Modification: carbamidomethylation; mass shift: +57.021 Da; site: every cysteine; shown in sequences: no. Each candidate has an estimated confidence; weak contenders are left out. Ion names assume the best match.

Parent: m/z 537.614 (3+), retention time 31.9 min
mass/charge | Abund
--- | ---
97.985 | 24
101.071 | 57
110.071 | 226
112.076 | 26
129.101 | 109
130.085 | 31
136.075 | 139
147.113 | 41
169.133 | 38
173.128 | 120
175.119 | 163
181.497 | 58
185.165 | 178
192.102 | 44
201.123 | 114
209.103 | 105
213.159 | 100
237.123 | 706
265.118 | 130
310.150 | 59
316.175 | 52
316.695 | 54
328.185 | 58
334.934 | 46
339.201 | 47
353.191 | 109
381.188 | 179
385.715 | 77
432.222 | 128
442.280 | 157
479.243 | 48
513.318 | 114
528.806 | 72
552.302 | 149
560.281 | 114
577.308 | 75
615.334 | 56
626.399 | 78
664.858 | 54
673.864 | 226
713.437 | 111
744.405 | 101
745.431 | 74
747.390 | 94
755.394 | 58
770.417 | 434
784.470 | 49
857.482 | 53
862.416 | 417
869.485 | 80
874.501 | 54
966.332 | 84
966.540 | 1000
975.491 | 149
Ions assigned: y1 = 175.119, y4 = 432.222, y5 = 560.281, y7 = 770.417, y7++ = 385.715, y8 = 869.485, y9 = 966.540, y10++ = 552.302, y13++ = 673.864, y14++ = 755.394, b2 = 265.118, y13-H2O++ = 664.858, a2 = 237.123, int. AH = 209.103, int. TAH = 310.150, int. PLQ = 339.201, int. ATAH = 381.188, imm. Q = 101.071, imm. H = 110.071, imm. Y = 136.075
Assignment: TYATAHPVPLQAGER
Confidence in the match: 99%
Close rivals: none in contention
PTMs: none | Formula: C71H111N21O22 | Theoretical neutral mass: 1609.8213 Da | Intensity explained: 58% | Backbone bonds with an ion: 9 of 14 | Source protein: MIZ/SP-RING zinc finger domain-containing protein (TGME49_244910, S8GPW1) | Protein positions: 301-315 | Taxon: Toxoplasma gondii | Measured neutral mass: 1609.820 Da | Residues the ladder does not order: A3-A5, P9-L10, A12-E14

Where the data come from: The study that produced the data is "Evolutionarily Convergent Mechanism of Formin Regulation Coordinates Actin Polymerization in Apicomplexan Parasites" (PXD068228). The sample analysed here came from Toxoplasma gondii ME49. Conditions of this sample: strain: ME49; extract: in-gel tryptic digest. Proteolysis was carried out with trypsin. Instrument used: Orbitrap Eclipse.